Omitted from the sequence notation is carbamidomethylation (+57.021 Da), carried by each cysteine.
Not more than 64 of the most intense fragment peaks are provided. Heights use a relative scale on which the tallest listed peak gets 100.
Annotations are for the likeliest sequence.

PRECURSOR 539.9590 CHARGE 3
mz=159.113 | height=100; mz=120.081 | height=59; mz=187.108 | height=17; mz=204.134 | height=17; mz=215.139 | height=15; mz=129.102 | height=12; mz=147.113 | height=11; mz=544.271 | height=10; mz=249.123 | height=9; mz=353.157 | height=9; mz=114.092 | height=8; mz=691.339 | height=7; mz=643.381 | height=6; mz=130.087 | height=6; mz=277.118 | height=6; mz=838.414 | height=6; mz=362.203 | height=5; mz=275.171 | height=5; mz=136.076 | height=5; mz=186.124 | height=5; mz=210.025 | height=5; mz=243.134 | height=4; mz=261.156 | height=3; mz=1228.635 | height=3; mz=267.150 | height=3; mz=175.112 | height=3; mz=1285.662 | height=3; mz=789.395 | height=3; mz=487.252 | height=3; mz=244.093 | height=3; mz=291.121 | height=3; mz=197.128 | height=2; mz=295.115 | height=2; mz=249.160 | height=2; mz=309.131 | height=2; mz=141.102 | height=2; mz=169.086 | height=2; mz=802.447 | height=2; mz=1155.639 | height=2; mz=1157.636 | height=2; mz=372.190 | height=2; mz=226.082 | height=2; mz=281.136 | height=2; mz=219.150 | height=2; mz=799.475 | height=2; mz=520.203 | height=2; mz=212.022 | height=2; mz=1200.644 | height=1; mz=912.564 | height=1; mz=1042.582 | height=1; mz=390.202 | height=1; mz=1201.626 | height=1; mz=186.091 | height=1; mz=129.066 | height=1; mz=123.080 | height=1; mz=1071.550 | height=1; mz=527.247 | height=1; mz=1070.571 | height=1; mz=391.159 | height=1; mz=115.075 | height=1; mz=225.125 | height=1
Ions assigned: 120.081 imm(F) | 129.066 int. AG | 129.102 y(1)-H2O | 130.087 y(1)-NH3 | 147.113 y(1) | 159.113 a(2) | 186.124 y(2)-H2O | 187.108 b(2) | 204.134 y(2) | 215.139 int. EI-CO | 225.125 int. EI-H2O | 226.082 int. EN-H2O | 243.134 int. EI | 244.093 int. EN | 249.123 int. FE-CO | 275.171 y(3) | 277.118 int. FE | 362.203 y(4) | 391.159 int. FEN | 520.203 int. FENE | 643.381 y(7) | 799.475 y(8) | 912.564 y(9) | 1155.639 y(11)
Peptide matches:
1) SVFENEIRPALSAGK (secure)
PTMs: none
Monoisotopic mass: 1616.8522 Da
Cleavages seen: 9 of 14
Order not fixed by the main ion series: S1-V2, F3-E4, N5-E6, P9-L11

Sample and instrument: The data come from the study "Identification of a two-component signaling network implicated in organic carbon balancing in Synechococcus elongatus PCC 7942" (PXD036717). The biological source of the sample is Synechococcus elongatus PCC 7942 = FACHB-805. Sample conditions: strain: PCC 7942; material: cells; genotype: sucrose export strain (CscB-SPS); extract: streptavidin-enriched biotinylated proteins; comparison: RpaA-APEX2 bait versus parent strain without fusion. Digest: trypsin. Spectra from Q Exactive. Peaks come from MaxQuant's processed lists, in which most multiply charged fragments are given as 1+.